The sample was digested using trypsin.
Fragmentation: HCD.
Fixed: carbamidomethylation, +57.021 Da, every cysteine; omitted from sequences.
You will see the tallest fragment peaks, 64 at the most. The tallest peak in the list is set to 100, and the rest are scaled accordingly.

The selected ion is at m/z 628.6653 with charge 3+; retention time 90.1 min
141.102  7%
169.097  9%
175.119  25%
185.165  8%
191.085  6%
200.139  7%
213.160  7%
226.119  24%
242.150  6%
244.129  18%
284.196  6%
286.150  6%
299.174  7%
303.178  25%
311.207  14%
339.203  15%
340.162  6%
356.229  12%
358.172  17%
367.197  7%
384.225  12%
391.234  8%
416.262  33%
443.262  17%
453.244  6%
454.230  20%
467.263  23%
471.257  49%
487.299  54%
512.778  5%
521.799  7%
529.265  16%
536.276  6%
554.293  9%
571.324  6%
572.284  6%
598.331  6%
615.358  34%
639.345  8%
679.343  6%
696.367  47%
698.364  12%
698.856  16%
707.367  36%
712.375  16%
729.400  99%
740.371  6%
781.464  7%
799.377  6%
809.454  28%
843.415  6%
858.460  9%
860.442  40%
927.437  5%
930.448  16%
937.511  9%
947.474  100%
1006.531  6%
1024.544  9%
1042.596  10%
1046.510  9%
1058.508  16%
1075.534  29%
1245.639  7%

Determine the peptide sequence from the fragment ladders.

Since the precursor at m/z 628.6653 has charge 3+, its neutral mass is 1882.974 Da.

The y ions, taken from the C-terminus, build up from water plus a proton (19.018):
y1 175.119: +156.101 = R
y2 303.178: +128.059 = Q
y3 416.262: +113.084 = L/I
y4 487.299: +71.037 = A
y5 615.358: +128.059 = Q
y6 729.400: +114.042 = N
y7 860.442: +131.042 = M
y8 947.474: +87.032 = S
y9 1075.534: +128.060 = Q
y11 1245.639: +170.105 = a mass that would fit A + V, or G + L/I
What is left from the last y ion to MH+: 638.34 = unidentified residues

b ladder, read from the N-terminal end, beginning with a proton (1.007):
b2 244.129: +243.122 = a mass that would fit D + K, or R + S
b3 358.172: +114.043 = N
b4 471.257: +113.085 = L/I
b6 639.345: +168.088 = a mass that would fit A + P
b7 696.367: +57.022 = G
b8 809.454: +113.087 = L/I
b9 937.511: +128.057 = Q
b10 1024.544: +87.033 = S

From these steps alone: [gap 243.122]NL[gap 168.088]GLQSMNQALQR. L is written for L/I.

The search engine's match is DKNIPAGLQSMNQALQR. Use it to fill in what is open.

DK weighs 243.122, for the gap of 243.122.
PA weighs 168.090, for the gap of 168.088.
The peptide's calculated mass is 1882.968 Da.

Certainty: 99%
Labelled peaks: 175.119 y1 | 303.178 y2 | 416.262 y3 | 487.299 y4 | 615.358 y5 | 729.400 y6 | 860.442 y7 | 947.474 y8 | 1075.534 y9 | 1245.639 y11 | 707.367 y13^2 | 244.129 b2 | 358.172 b3 | 471.257 b4 | 639.345 b6 | 696.367 b7 | 809.454 b8 | 937.511 b9 | 1024.544 b10 | 512.778 b10^2 | 286.150 y2-NH3 | 598.331 y5-NH3 | 712.375 y6-NH3 | 843.415 y7-NH3 | 930.448 y8-NH3 | 1058.508 y9-NH3 | 529.265 y9-H2O^2 | 698.364 y13-H2O^2 | 698.856 y13-NH3^2 | 226.119 b2-H2O | 340.162 b3-H2O | 453.244 b4-H2O | 454.230 b4-NH3 | 679.343 b7-NH3 | 1006.531 b10-H2O | 443.262 a4 | 141.102 internal-PA-CO | 169.097 internal-PA | 242.150 internal-LQ | 299.174 internal-GLQ | 339.203 internal-IPAG | 356.229 internal-KNI | 467.263 internal-PAGLQ | 554.293 internal-PAGLQS